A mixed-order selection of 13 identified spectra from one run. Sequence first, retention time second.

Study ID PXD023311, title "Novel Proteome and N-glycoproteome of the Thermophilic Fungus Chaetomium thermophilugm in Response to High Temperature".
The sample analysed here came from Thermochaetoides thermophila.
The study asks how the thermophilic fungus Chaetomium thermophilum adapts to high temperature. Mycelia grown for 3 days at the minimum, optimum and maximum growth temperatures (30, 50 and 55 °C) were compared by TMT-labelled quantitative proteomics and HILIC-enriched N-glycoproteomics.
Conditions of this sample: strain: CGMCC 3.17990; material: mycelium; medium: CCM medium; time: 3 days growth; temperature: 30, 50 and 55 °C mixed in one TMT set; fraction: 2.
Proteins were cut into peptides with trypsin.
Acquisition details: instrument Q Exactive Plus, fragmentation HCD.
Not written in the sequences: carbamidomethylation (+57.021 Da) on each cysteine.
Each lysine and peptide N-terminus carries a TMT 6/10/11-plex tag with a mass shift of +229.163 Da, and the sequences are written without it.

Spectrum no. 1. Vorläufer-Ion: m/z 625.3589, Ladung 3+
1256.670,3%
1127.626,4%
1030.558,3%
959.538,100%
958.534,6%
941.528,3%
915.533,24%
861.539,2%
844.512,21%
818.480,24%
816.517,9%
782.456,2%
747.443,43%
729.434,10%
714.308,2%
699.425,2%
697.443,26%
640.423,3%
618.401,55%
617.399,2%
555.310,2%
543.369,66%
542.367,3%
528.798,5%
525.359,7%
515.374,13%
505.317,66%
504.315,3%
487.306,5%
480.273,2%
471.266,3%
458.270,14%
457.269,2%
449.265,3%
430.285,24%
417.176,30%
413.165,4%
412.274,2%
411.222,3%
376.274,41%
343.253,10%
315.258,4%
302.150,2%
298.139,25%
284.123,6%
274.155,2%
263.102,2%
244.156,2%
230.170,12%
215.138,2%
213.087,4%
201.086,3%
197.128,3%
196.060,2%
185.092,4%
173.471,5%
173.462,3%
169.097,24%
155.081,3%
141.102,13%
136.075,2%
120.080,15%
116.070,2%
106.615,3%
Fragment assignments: 120.08 imm. F; 141.10 int. PA-CO; 155.08 int. PG; 169.10 int. PA; 185.09 int. DP-CO; 201.09 int. AE; 213.09 int. DP; 230.17 tag ion; 244.16 y2-H2O^2+; 263.10 int. FD; 284.12 int. DPA; 298.14 int. PAE; 302.15 int. PGF; 315.26 a1; 343.25 b1; 376.27 y1; 411.22 int. PAEL; 412.27 b2-H2O; 413.17 int. DPAE; 417.18 int. PGFD; 430.29 b2; 449.27 y6-H2O^2+; 458.27 y6^2+; 487.31 y2-H2O; 505.32 y2; 515.37 a3; 525.36 b3-H2O; 543.37 b3; 618.40 y3; 640.42 b4; 697.44 b5; 729.43 y4-H2O; 747.44 y4; 816.52 a6; 818.48 y5; 844.51 b6; 915.53 y6; 941.53 b7-H2O; 959.54 b7; 1030.56 y7; 1127.63 b9; 1256.67 b10
Best candidate: ISLPGFDPAELEK
Probability correct: 0.99
RT: 32.7 min

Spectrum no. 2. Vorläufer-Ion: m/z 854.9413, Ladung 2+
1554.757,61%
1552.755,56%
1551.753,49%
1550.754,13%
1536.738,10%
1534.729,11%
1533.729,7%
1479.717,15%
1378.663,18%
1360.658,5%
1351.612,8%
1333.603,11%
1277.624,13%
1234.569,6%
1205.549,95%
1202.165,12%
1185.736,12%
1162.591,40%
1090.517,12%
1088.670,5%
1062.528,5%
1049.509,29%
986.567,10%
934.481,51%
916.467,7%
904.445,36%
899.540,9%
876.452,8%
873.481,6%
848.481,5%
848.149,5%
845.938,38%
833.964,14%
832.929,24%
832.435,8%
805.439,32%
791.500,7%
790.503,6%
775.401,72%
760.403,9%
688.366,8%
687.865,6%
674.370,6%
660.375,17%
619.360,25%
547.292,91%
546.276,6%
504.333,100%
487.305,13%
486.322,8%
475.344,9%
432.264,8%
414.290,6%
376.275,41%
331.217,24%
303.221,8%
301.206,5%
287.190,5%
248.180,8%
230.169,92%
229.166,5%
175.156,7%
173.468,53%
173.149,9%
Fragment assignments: 230.17 tag ion; 303.22 a1; 331.22 b1; 376.28 y1; 432.26 b2; 486.32 y2-H2O; 487.31 y2-NH3; 504.33 y2; 547.29 b3; 619.36 y3; 660.38 b4; 775.40 b5; 805.44 y4; 845.94 parent-H2O^2+; 876.45 a6; 904.45 b6; 916.47 y5-H2O; 934.48 y5; 1049.51 y6; 1062.53 a7; 1090.52 b7; 1162.59 y7; 1205.55 b8; 1277.62 y8; 1333.60 b9; 1360.66 y9-H2O; 1378.66 y9
Best candidate: TTDIDEWDQK
Probability correct: 0.99
RT: 21.8 min

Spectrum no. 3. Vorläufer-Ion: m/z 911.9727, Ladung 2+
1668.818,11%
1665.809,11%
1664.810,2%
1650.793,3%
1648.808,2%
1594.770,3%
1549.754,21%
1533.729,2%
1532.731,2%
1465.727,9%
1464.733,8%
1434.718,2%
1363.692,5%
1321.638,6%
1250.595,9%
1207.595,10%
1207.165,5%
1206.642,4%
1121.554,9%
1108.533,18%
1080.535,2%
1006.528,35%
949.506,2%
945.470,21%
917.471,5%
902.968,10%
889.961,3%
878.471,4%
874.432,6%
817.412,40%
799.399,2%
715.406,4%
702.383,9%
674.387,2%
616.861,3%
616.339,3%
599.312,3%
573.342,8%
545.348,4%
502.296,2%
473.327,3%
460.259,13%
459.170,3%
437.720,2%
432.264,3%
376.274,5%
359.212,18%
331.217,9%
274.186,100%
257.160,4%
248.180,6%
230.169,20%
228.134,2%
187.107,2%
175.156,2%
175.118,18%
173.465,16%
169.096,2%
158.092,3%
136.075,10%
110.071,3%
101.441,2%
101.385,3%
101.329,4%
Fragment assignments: 136.08 imm. Y; 158.09 y1-NH3; 175.12 y1; 228.13 int. NL; 230.17 tag ion; 257.16 y2-NH3; 274.19 y2; 331.22 a1; 359.21 b1; 432.26 a2; 460.26 b2; 502.30 y4; 545.35 a3; 573.34 b3; 599.31 y5-NH3; 616.34 y5; 674.39 a4; 702.38 b4; 715.41 y6; 799.40 b5-H2O; 817.41 b5; 874.43 b6; 878.47 y7; 902.97 parent-H2O^2+; 917.47 a7; 945.47 b7; 949.51 y8; 1006.53 y9; 1080.54 a8; 1108.53 b8; 1121.55 y10; 1207.60 b9; 1250.60 y11; 1321.64 b10; 1363.69 y12; 1434.72 b11; 1464.73 y13; 1465.73 y13 M+1; 1532.73 b12-NH3; 1533.73 b12-NH3 M+1; 1549.75 b12; 1648.81 b13
Best candidate: ETIEDGAYVNLDVR
Probability correct: 0.99
RT: 22.9 min

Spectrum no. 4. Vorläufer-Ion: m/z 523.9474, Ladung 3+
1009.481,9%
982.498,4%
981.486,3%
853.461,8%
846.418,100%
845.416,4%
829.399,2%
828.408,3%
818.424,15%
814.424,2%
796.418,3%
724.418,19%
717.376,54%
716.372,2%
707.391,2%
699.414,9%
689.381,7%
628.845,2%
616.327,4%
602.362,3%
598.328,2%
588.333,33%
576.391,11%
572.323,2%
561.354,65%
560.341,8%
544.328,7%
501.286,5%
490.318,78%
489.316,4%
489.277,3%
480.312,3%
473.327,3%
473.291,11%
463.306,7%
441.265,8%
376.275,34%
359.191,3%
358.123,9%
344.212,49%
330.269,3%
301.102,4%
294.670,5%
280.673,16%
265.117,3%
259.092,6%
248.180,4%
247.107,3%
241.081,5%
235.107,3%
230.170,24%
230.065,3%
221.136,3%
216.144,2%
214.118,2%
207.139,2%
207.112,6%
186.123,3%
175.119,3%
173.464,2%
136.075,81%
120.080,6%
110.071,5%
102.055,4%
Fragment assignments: 102.06 imm. E; 120.08 imm. F; 136.08 imm. Y; 207.11 int. YA-CO; 230.17 tag ion; 235.11 int. YA; 241.08 int. EE-H2O; 259.09 int. EE; 344.21 b1; 376.28 y1; 441.27 b2; 473.29 y2-NH3; 490.32 y2; 544.33 y3-NH3; 560.34 a3; 561.35 y3; 588.33 b3; 689.38 a4; 707.39 y4-NH3; 717.38 b4; 724.42 y4; 818.42 a5; 828.41 b5-H2O; 829.40 b5-NH3; 846.42 b5; 853.46 y5; 981.49 a6; 982.50 y6; 1009.48 b6
Best candidate: NPFEEYANK
Probability correct: 0.99
RT: 23.2 min

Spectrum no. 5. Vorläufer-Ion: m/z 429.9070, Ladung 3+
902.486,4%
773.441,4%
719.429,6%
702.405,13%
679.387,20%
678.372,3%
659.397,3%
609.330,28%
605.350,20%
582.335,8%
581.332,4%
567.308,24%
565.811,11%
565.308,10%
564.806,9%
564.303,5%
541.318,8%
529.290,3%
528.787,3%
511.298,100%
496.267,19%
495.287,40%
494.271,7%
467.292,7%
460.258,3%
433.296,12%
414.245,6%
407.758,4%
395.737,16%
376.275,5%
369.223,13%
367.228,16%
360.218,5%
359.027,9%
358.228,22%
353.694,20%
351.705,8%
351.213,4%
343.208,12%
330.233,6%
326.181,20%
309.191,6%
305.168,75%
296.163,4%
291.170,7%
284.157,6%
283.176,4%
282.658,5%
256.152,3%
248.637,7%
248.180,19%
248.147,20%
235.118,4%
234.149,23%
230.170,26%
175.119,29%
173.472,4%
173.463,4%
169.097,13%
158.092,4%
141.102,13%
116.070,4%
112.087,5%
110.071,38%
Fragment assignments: 110.07 imm. H; 112.09 imm. R-NH3; 141.10 int. PA-CO; 158.09 y1-NH3; 169.10 int. PA; 175.12 y1; 230.17 tag ion; 248.15 b2^2+; 256.15 y5^2+; 296.16 b3-H2O^2+; 305.17 b3^2+; 326.18 y3-NH3; 330.23 a1; 343.21 y3; 353.69 b4^2+; 358.23 b1; 414.25 y4; 467.29 a2; 494.27 y5-NH3; 495.29 b2; 511.30 y5; 565.31 y6-NH3; 581.33 a3; 582.34 y6; 609.33 b3; 679.39 y7
Best candidate: QHNPAPAPAR
Probability correct: 0.99
RT: 6.1 min

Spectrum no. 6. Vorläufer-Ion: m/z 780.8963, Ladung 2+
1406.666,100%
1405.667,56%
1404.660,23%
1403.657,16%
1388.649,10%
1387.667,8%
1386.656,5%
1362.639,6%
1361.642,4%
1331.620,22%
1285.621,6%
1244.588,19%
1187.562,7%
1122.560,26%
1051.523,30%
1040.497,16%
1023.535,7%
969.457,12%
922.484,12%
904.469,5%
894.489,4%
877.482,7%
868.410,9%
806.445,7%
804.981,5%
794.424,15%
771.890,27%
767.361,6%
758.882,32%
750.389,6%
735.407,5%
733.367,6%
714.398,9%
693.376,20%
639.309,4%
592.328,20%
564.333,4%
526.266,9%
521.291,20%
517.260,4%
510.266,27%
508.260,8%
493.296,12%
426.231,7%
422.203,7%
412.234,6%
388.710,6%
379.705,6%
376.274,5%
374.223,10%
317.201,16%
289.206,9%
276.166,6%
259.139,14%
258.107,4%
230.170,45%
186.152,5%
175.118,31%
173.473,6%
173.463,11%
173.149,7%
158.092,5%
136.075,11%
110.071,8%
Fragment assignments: 136.08 imm. Y; 158.09 y1-NH3; 175.12 y1; 230.17 tag ion; 258.11 int. QE; 259.14 y2-NH3; 276.17 y2; 289.21 a1; 317.20 b1; 374.22 b2; 422.20 y3-NH3; 493.30 a3; 510.27 y4; 521.29 b3; 564.33 a4; 592.33 b4; 639.31 y5; 693.38 b5; 767.36 y6; 771.89 parent-H2O^2+; 794.42 b6; 868.41 y7; 894.49 a7; 904.47 b7-H2O; 922.48 b7; 969.46 y8; 1023.54 a8; 1040.50 y9; 1051.52 b8; 1122.56 b9; 1187.56 y10; 1244.59 y11; 1285.62 b10
Best candidate: SGFATTQEAYTR
Probability correct: 0.99
RT: 14.7 min

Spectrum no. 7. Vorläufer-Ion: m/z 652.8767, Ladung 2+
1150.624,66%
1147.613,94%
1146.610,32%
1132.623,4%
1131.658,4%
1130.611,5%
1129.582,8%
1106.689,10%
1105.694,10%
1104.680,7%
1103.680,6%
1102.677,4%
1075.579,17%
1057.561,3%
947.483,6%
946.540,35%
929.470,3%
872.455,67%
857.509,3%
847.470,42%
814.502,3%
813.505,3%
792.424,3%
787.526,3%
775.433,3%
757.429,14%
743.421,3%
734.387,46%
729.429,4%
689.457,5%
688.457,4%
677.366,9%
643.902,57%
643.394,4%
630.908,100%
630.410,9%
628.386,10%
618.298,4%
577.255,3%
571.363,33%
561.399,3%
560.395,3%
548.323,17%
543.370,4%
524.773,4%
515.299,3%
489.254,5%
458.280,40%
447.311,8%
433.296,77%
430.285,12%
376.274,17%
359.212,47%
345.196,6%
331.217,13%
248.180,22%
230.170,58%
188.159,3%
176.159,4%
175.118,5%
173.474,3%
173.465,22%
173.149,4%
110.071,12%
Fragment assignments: 230.17 tag ion; 331.22 a1; 359.21 b1; 376.27 y1; 430.29 a2; 433.30 y2; 458.28 b2; 543.37 a3; 548.32 y3; 571.36 b3; 628.39 b4; 677.37 y4; 729.43 a5; 734.39 y5; 757.43 b5; 847.47 y6; 872.46 b6; 929.47 b7; 946.54 y7
Best candidate: EVLGEDGK
Probability correct: 0.99
RT: 15.4 min

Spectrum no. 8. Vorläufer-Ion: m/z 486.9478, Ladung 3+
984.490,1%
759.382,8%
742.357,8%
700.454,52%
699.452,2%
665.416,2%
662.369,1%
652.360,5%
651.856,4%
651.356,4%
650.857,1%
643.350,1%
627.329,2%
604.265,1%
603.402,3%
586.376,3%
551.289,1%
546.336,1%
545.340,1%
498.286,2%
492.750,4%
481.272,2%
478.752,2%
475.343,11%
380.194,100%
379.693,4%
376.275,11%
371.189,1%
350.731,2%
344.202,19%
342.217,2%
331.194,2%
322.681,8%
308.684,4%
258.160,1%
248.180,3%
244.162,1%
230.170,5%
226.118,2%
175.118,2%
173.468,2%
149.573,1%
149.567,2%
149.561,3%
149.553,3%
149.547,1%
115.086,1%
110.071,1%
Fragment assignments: 226.12 int. PQ; 230.17 tag ion; 258.16 b2^2+; 322.68 b3^2+; 342.22 y4-NH3^2+; 350.73 y4^2+; 371.19 b4-H2O^2+; 376.28 y1; 380.19 b4^2+; 475.34 y2; 481.27 parent-NH3^3+; 492.75 b6^2+; 498.29 b2-NH3; 586.38 y3-NH3; 603.40 y3; 627.33 b3-NH3; 700.45 y4; 742.36 b4-NH3; 759.38 b4; 984.49 b6
Best candidate: REEDPQVK
Probability correct: 0.99
RT: 8.4 min

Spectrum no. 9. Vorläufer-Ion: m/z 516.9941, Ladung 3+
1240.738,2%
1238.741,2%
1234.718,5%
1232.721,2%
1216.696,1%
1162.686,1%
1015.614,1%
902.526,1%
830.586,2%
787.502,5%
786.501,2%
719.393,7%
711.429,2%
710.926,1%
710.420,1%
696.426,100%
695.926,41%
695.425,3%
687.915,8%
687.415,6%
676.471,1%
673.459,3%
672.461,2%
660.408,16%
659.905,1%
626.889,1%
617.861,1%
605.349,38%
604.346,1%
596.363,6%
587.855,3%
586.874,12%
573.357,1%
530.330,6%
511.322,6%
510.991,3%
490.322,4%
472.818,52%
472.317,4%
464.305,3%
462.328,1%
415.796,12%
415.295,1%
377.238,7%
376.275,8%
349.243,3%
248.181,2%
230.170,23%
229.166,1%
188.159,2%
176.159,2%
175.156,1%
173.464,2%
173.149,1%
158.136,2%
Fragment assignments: 230.17 tag ion; 349.24 a1; 376.28 y1; 377.24 b1; 415.80 y3^2+; 462.33 a2; 464.31 y4-NH3^2+; 472.82 y4^2+; 490.32 b2; 510.99 parent-H2O^3+; 511.32 parent-NH3^3+; 530.33 y5^2+; 586.87 y6^2+; 605.35 b3; 719.39 b4; 830.59 y3
Best candidate: FLDNPKK
Probability correct: 0.99
RT: 17.7 min

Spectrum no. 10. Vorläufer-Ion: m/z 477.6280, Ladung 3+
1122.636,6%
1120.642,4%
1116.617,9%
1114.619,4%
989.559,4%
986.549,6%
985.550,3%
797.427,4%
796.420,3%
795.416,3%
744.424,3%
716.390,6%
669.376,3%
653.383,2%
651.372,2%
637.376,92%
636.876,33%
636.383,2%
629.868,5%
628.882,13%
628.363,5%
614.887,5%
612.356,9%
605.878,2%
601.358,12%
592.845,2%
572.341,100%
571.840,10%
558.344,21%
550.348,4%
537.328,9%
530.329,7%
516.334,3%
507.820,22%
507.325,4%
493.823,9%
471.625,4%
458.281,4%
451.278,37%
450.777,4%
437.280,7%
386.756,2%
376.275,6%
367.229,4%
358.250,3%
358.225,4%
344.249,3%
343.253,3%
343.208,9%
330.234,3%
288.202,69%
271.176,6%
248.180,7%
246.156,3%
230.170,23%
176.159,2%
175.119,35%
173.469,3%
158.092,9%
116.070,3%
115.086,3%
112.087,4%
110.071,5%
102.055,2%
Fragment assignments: 102.06 imm. E; 112.09 imm. R-NH3; 158.09 y1-NH3; 175.12 y1; 230.17 tag ion; 271.18 y2-NH3; 288.20 y2; 330.23 a1; 358.23 b1; 358.25 b2^2+; 386.76 b3^2+; 451.28 b4^2+; 471.63 parent-H2O^3+; 507.82 b5^2+; 530.33 y4; 537.33 y7^2+; 572.34 b6^2+; 628.88 b7^2+; 716.39 y6
Best candidate: QKGEIELR
Probability correct: 0.99
RT: 13.0 min

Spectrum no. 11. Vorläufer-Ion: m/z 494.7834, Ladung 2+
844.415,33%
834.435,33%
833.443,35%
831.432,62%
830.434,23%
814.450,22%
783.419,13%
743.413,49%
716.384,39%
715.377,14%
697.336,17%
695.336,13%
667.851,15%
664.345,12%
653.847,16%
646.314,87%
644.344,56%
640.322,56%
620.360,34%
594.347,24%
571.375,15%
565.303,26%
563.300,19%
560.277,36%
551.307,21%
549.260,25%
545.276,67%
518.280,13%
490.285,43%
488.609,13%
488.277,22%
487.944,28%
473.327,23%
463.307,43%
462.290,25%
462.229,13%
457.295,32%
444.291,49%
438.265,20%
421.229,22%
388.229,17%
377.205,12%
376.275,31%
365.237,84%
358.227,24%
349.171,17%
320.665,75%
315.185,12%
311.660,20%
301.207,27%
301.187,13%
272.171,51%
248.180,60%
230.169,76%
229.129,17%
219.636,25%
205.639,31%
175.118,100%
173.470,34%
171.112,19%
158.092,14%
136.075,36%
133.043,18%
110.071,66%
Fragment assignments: 158.09 y1-NH3; 175.12 y1; 229.13 y2-NH3; 230.17 tag ion; 301.21 b1; 444.29 y4; 545.28 b3; 644.34 b4; 743.41 b5; 814.45 b6
Best candidate: AEDVVAR
Probability correct: 0.95
RT: 10.1 min

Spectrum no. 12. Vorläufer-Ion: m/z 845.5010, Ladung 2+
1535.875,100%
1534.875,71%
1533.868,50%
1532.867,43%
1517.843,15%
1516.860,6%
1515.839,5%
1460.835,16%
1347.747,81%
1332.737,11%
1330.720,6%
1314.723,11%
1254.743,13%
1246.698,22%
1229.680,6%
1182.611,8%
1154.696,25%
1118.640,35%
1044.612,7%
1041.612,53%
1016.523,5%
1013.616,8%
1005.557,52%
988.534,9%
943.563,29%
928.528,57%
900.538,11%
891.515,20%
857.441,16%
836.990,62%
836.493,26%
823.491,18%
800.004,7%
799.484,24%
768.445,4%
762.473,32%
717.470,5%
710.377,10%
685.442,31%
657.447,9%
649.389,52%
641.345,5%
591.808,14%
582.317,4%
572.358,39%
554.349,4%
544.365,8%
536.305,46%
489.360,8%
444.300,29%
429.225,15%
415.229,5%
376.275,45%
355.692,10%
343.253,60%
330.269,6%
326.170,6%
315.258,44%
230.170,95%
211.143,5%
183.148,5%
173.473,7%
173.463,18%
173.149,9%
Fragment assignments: 230.17 tag ion; 315.26 a1; 343.25 b1; 376.28 y1; 444.30 b2; 536.31 y2; 544.37 a3; 554.35 b3-H2O; 572.36 b3; 649.39 y3; 657.45 a4; 685.44 b4; 762.47 y4; 799.48 b5; 836.49 parent-H2O^2+; 836.99 parent-NH3^2+; 891.52 y5; 900.54 a6; 928.53 b6; 988.53 y6-NH3; 1005.56 y6; 1013.62 a7; 1041.61 b7; 1118.64 y7; 1154.70 b8; 1229.68 y8-NH3; 1246.70 y8; 1314.72 b9; 1330.72 y9-NH3; 1347.75 y9
Best candidate: ITQLNEILCK
Probability correct: 0.99
Likely co-fragmented peptide: TGGHQFPIDVPLTPEEVLK [z=3] - 489.36 y2; 582.32 b4; 710.38 b5; 717.47 y4; 857.44 b6; 943.56 y6; 1044.61 y7; 1182.61 b9; 1254.74 y9
RT: 30.0 min

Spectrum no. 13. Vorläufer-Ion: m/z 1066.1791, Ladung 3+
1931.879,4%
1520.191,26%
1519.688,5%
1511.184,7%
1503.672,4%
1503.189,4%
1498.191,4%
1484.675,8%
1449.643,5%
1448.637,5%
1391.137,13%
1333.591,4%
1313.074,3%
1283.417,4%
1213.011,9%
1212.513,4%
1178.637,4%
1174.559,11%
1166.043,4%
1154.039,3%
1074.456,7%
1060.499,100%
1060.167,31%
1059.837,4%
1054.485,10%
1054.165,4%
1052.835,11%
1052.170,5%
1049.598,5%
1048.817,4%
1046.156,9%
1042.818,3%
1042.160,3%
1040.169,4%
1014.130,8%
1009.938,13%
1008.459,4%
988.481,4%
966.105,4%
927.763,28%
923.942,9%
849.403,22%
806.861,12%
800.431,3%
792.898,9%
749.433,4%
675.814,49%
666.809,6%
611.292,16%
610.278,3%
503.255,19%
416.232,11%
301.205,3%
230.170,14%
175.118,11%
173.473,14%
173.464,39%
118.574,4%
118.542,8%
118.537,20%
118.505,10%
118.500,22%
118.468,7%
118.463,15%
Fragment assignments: 175.12 y1; 230.17 tag ion; 301.21 b1; 416.23 b2; 503.26 y10^2+; 610.28 y6; 611.29 y12^2+; 666.81 y13-H2O^2+; 675.81 y13^2+; 792.90 b9^2+; 806.86 y15^2+; 849.40 y9; 923.94 b11^2+; 927.76 y22^3+; 966.11 y23^3+; 1009.94 y18^2+; 1049.60 b5; 1060.17 parent-H2O^3+; 1060.50 parent-NH3^3+; 1074.46 y19^2+; 1166.04 b15-NH3^2+; 1174.56 b15^2+; 1178.64 b6; 1212.51 y21^2+; 1213.01 y21^2+ M+1; 1333.59 y13-NH3; 1391.14 y22^2+; 1448.64 y23^2+; 1503.19 b23-NH3^2+
Best candidate: ADKFEEYNEFDESERPAASSSSSR
Probability correct: 0.90
RT: 18.5 min